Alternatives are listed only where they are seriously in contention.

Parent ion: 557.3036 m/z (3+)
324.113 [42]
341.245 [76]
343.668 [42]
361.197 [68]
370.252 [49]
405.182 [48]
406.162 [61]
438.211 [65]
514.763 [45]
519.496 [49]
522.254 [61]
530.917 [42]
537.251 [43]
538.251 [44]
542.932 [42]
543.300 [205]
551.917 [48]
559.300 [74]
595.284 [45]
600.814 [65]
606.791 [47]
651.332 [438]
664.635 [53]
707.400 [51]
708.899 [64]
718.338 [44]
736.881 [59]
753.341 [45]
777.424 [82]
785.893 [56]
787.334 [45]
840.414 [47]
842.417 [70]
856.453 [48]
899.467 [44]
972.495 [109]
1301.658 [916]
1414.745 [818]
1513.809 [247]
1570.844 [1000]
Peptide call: VGVITDIRQETPDVK (secure, 99%)
PTMs: none
Formula: C72H124N20O25
Calculated mass: 1668.9046 Da
Precursor error: -9.4 ppm
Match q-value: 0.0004
Explained peaks:
543.30  y9++
559.30  y5
600.81  y10++
651.33  y11++
777.42  y14-NH3++
972.50  y8
1301.66  y11
1414.75  y12
1513.81  y13
1570.84  y14

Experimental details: Enzymatic digestion was performed using trypsin.